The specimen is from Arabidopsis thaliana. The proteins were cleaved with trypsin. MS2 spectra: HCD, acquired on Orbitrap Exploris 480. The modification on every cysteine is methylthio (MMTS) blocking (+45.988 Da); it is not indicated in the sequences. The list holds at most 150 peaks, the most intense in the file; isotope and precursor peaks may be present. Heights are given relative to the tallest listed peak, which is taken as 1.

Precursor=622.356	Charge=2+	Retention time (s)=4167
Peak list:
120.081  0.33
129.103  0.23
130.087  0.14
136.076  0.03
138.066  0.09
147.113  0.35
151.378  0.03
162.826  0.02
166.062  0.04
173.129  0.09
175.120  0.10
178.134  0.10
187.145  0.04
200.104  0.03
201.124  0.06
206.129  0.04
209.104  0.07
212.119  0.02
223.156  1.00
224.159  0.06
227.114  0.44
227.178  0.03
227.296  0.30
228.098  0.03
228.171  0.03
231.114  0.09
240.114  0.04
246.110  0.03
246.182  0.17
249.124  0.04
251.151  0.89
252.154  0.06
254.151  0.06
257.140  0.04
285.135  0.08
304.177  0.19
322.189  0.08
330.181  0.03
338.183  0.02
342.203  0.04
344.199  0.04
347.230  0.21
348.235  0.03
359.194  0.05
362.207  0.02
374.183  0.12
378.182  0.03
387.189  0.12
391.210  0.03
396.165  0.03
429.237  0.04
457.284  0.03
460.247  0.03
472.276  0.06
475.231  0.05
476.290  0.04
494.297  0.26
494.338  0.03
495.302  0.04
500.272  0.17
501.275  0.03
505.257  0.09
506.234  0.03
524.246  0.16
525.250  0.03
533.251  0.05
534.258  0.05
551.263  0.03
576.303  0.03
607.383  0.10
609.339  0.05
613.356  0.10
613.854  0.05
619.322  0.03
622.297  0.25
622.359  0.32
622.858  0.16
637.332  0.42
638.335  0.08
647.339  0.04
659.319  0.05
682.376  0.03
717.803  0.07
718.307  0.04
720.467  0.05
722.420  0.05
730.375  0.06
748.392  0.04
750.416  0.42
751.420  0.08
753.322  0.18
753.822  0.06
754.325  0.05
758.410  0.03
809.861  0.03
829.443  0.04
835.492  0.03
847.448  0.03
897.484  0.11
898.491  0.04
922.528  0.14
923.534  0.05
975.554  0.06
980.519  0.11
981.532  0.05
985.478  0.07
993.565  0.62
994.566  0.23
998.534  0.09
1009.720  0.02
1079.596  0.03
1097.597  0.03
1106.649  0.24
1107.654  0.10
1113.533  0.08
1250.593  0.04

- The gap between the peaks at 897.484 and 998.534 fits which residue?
  They sit 101.050 apart, and that matches threonine (T) (residue mass 101.048).

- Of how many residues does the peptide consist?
  Its length is 11 residues.

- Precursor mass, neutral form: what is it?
  1242.697 Da, where the mass equals 2 times (m/z − 1.00728).

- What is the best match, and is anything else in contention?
  1) HLASDIIFTVK (confidence 99%)

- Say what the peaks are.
  * 120.081 = imm. F
* 129.103 = y1-H2O
* 130.087 = y1-NH3
* 147.113 = y1
* 173.129 = internal-TV-CO
* 201.124 = internal-TV
* 223.156 = a2
* 224.159 = a2 iso1
* 227.178 = internal-II
* 228.171 = y2-H2O
* 231.114 = internal-FT-H2O
* 246.182 = y2
* 249.124 = internal-FT
* 251.151 = b2
* 252.154 = b2 iso1
* 304.177 = b3-H2O
* 322.189 = b3
* 342.203 = internal-DII
* 344.199 = internal-IFT-H2O
* 347.230 = y3
* 348.235 = y3 iso1
* 362.207 = internal-IFT
* 387.189 = internal-LASD
* 391.210 = b4-H2O
* 429.237 = internal-SDII
* 476.290 = y4-H2O
* 494.297 = y4
* 495.302 = y4 iso1
* 506.234 = b5-H2O
* 524.246 = b5
* 525.250 = b5 iso1
* 607.383 = y5
* 609.339 = a6
* 613.356 = prec-H2O++
* 613.854 = prec-H2O++ iso1
* 619.322 = b6-H2O
* 622.359 = prec++
* 622.858 = prec++ iso1
* 637.332 = b6
* 638.335 = b6 iso1
* 720.467 = y6
* 722.420 = a7
* 750.416 = b7
* 751.420 = b7 iso1
* 835.492 = y7
* 897.484 = b8
* 898.491 = b8 iso1
* 922.528 = y8
* 923.534 = y8 iso1
* 975.554 = y9-H2O
* 980.519 = b9-H2O
* 993.565 = y9
* 994.566 = y9 iso1
* 998.534 = b9
* 1079.596 = b10-H2O
* 1097.597 = b10
* 1106.649 = y10
* 1107.654 = y10 iso1